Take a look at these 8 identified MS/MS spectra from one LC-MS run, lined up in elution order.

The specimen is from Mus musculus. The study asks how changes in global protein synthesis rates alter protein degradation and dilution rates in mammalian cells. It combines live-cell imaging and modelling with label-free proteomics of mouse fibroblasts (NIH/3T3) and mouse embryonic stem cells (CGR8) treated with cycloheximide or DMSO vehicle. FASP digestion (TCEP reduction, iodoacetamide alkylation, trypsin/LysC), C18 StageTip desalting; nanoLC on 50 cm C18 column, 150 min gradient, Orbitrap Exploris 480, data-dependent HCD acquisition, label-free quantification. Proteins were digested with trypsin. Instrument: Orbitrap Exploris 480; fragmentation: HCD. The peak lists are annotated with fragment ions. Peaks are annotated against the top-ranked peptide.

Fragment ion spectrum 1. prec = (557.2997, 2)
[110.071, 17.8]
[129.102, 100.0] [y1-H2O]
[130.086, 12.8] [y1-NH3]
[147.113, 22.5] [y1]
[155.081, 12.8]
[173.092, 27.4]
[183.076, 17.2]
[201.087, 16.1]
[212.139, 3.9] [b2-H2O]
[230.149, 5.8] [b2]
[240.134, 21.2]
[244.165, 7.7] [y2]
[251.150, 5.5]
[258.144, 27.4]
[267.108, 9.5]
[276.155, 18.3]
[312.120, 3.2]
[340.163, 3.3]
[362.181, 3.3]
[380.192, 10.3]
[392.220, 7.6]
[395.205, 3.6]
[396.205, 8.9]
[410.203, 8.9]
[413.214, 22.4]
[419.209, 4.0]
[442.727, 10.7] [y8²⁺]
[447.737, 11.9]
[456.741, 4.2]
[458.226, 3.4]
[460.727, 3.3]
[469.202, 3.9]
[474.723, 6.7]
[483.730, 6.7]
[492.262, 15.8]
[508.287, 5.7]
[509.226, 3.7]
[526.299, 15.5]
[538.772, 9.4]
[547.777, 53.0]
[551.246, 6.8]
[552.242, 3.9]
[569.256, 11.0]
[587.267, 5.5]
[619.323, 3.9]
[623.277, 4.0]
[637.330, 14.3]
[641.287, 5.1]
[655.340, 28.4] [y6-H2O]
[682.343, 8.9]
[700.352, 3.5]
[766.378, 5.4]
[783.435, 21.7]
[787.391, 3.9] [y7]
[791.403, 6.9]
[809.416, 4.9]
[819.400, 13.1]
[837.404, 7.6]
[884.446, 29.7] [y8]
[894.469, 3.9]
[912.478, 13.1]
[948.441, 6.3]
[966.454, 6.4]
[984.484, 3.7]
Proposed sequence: TKPNQETAPK
Estimated probability: 0.90
Other possibilities: none
Likely also present: EAEKELHEK/2 at m/z 556.78, with b2 201.087, y2 276.155, y3 413.214, b4 458.226, y4 526.299, b5 587.267, b6 700.352, y6 783.435, b7 837.404, y7 912.478, b8 966.454

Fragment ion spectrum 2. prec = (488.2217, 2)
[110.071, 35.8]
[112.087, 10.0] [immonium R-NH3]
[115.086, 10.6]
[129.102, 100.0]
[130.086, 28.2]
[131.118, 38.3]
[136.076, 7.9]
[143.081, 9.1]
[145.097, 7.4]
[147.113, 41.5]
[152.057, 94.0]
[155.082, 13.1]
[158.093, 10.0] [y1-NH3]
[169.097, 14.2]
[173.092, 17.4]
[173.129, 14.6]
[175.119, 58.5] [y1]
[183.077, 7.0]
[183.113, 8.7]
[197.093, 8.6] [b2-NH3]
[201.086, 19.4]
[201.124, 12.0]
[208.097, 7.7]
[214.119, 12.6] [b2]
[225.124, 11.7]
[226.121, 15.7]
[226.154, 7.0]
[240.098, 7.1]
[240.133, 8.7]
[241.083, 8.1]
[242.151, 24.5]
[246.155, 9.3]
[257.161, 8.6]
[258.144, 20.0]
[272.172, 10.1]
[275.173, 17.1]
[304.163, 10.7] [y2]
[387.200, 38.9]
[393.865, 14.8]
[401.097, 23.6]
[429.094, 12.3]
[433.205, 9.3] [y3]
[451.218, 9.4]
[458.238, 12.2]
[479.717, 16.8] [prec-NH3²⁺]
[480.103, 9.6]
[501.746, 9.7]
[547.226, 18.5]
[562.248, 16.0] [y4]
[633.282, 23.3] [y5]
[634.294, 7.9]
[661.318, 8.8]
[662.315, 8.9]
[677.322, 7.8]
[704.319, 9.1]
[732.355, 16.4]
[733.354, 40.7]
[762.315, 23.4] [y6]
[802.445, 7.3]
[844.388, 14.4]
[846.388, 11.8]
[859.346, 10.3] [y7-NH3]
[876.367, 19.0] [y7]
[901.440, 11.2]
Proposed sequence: VNEAEEER
Estimated probability: 0.99
Other possibilities: none

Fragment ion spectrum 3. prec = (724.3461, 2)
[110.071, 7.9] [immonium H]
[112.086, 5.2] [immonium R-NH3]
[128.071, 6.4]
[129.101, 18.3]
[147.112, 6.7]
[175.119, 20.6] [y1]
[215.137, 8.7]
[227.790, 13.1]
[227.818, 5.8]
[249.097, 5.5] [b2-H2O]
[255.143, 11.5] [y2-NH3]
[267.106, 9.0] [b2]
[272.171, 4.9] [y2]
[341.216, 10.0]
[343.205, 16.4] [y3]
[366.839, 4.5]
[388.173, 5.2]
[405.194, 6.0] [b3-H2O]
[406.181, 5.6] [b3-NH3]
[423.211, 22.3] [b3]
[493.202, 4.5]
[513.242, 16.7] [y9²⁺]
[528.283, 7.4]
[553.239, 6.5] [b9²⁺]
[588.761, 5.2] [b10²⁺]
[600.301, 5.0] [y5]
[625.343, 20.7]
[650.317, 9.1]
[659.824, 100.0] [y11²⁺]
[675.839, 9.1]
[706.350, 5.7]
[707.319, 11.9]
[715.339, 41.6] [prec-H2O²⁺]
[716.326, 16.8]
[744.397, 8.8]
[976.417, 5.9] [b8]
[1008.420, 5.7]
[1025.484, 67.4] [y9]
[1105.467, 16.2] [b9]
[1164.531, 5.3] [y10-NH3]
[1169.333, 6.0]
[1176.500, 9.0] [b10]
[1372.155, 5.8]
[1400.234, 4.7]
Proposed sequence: EHRPPC(cam)AQEAPR
Estimated probability: 0.99
Other possibilities: none

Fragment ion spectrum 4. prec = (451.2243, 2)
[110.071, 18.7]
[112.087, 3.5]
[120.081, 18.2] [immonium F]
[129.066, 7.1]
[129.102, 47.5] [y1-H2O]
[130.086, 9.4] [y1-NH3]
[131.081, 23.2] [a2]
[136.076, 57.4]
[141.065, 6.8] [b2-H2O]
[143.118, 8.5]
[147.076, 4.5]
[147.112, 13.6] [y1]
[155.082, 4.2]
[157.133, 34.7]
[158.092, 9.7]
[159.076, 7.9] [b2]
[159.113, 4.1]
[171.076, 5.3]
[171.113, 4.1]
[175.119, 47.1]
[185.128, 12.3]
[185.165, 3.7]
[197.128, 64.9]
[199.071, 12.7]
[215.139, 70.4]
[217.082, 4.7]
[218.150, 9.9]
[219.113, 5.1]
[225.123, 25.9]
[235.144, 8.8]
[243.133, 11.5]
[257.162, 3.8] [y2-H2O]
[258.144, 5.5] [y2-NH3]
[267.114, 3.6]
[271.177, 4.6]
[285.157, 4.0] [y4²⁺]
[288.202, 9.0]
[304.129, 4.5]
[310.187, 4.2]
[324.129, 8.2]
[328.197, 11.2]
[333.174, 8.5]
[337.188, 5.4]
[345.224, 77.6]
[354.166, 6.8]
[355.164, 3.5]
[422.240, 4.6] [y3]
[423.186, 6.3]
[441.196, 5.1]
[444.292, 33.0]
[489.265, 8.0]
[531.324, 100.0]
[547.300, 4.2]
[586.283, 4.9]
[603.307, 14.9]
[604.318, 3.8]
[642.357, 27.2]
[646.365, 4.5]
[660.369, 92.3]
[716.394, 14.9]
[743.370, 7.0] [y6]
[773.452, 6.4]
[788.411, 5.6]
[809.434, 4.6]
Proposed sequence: SASSFFQK
Estimated probability: 0.90
Other possibilities: none
Likely also present: ELESVGIR/2 at m/z 451.75, with y1 175.119, b2 243.133, y2 288.202, y3 345.224, y4 444.292, y5 531.324, y6 660.369, y7 773.452

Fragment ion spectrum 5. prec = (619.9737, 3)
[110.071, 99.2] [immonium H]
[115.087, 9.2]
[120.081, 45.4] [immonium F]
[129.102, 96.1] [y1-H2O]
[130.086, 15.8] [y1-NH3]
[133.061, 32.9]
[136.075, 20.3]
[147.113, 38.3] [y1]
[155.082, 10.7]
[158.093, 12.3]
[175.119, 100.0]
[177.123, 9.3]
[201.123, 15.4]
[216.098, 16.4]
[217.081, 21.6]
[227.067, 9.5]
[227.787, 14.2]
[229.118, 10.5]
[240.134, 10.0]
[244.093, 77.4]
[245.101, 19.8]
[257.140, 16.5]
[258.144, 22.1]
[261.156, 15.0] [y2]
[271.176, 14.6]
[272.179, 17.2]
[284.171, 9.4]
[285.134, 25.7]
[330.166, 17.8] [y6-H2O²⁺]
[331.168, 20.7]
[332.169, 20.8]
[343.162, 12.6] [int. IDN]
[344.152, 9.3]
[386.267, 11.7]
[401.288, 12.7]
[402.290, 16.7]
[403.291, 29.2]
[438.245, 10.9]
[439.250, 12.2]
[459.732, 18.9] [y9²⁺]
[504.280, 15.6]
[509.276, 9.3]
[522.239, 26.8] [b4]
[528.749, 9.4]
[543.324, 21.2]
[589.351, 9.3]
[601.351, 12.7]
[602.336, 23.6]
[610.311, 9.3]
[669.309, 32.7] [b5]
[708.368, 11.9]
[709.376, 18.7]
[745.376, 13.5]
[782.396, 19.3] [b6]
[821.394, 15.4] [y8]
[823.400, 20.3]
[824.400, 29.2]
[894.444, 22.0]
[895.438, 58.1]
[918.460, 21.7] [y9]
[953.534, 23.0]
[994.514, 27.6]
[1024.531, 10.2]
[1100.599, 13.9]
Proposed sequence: HQQQFLASPGSSTIDNK
Estimated probability: 0.90
Other possibilities: none

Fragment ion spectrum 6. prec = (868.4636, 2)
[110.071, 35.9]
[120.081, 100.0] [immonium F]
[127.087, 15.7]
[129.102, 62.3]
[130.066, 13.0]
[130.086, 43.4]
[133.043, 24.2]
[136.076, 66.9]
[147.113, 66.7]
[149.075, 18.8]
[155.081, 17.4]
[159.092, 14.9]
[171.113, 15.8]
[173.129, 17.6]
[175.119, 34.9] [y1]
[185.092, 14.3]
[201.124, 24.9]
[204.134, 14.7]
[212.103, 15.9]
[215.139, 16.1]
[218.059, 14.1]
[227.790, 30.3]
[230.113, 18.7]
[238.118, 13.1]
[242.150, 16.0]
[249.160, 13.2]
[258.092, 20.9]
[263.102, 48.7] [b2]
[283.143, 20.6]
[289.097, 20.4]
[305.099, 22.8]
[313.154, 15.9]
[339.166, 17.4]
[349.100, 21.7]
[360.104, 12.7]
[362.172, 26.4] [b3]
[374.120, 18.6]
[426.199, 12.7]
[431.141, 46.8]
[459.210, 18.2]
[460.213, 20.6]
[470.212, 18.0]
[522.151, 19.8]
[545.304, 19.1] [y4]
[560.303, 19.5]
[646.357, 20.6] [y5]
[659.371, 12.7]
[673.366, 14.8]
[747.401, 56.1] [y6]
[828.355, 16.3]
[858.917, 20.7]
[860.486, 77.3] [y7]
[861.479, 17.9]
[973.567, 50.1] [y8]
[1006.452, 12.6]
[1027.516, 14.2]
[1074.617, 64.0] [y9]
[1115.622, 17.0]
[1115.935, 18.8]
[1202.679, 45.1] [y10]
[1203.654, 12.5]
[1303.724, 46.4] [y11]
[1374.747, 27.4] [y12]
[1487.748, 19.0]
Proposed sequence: FDVATQTLLTTEQLR
Estimated probability: 0.99
Other possibilities: none

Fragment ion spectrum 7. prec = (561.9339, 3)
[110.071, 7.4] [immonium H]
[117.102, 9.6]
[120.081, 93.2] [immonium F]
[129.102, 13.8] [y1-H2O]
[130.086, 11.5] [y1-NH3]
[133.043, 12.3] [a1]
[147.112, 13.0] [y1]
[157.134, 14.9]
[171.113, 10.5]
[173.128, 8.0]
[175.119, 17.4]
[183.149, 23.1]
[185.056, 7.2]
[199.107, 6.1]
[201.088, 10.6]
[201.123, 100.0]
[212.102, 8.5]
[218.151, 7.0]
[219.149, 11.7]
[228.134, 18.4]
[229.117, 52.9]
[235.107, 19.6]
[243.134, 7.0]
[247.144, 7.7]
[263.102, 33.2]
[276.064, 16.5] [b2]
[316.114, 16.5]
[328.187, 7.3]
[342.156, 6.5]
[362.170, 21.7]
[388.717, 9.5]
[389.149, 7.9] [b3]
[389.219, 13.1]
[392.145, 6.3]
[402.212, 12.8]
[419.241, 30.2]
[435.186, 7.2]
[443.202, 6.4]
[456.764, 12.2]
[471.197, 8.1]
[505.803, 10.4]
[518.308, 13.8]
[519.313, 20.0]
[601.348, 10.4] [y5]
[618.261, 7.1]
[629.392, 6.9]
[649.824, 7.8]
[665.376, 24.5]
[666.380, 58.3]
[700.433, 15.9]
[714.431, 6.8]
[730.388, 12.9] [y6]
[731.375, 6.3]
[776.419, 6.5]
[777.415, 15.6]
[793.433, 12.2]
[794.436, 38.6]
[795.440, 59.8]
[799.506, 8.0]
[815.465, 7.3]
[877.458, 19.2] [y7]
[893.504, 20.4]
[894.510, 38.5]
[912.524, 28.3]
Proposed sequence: C(cam)DLEAAFFEGHFLK
Estimated probability: 0.90
Other possibilities: none
Likely also present: DIVQFVPFR/2 at m/z 560.81, with y1 175.119, b2 229.117, b3 328.187, y3 419.241, y4 518.308, y5 665.376, y6 793.433

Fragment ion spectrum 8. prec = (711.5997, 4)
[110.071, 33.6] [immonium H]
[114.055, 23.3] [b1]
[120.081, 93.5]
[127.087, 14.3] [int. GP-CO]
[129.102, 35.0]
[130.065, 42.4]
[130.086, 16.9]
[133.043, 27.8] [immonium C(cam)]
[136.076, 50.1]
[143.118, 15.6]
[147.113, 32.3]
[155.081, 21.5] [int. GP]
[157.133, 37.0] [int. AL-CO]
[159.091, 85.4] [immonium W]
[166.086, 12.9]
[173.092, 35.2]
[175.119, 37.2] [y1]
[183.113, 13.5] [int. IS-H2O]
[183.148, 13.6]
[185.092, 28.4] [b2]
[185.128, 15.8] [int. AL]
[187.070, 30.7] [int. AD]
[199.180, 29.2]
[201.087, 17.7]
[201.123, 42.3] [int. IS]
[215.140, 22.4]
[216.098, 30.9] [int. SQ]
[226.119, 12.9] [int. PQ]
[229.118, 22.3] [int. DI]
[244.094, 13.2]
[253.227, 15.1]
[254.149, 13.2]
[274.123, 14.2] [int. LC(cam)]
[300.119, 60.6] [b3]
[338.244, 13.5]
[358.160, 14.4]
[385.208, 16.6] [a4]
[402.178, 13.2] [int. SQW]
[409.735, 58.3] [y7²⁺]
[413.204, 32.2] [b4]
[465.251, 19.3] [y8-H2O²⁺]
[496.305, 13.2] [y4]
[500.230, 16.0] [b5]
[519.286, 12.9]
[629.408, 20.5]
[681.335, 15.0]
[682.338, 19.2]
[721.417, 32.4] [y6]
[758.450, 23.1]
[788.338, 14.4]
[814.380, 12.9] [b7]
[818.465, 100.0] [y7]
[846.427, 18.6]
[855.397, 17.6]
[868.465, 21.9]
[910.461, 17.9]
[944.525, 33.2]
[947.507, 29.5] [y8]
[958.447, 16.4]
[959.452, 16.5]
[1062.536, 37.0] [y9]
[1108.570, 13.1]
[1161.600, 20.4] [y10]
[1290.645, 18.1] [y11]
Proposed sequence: (ac)-AADISQWAGPLC(cam)LQEVDEPPQHALR
Estimated probability: 0.99
Other possibilities: none